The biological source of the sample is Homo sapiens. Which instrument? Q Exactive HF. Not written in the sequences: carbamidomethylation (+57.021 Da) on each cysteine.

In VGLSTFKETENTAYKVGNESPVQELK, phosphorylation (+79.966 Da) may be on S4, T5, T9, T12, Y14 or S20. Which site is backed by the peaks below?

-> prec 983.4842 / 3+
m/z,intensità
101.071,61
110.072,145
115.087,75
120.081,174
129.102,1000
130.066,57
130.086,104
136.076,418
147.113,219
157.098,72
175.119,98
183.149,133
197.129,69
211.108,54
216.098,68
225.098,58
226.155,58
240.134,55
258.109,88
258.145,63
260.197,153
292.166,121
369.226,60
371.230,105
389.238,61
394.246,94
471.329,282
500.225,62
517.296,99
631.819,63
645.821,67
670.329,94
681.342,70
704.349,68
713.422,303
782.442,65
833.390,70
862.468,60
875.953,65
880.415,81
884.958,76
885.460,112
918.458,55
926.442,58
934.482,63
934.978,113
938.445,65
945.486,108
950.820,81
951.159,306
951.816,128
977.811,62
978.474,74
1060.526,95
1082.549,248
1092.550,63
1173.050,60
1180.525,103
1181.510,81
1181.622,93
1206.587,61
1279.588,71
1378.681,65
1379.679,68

Looking at y7 at 880.415, b16^2 at 884.958 and y10 at 1180.525, the match is with S20, not with Y14. The ions y7 at 880.415, b16^2 at 884.958 and y10 at 1180.525 fit S20 and not T12. The evidence from b16^2 at 884.958, y10 at 1180.525 and y11 at 1279.588 fits S20 and not T9. The site is S20: VGLSTFKETENTAYKVGNES(+79.97)PVQELK.

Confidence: 0.99
Ions assigned: 101.071 (immonium Q), 120.081 (immonium F), 129.102 (a2), 130.086 (y1-NH3), 136.076 (immonium Y), 147.113 (y1), 157.098 (b2), 197.129 (internal PV), 216.098 (internal NT), 240.134 (internal KE-H2O), 258.109 (internal QE), 258.145 (internal KE), 260.197 (y2), 292.166 (internal YK), 371.230 (y3-H2O), 389.238 (y3), 517.296 (y4), 645.821 (b12-NH3^2), 681.342 (b13-NH3^2), 704.349 (y12^2), 713.422 (y6), 782.442 (y7-H3PO4), 862.468 (b8), 875.953 (b16-H2O^2), 880.415 (y7), 884.958 (b16^2), 885.460 (b16^2 isotope), 950.820 (prec-H3PO4^3), 977.811 (prec-NH3^3), 1082.549 (y10-H3PO4), 1092.550 (b10), 1180.525 (y10), 1181.510 (y10 isotope), 1181.622 (y11-H3PO4), 1206.587 (b11), 1279.588 (y11), 1378.681 (b13), 1379.679 (b13 isotope)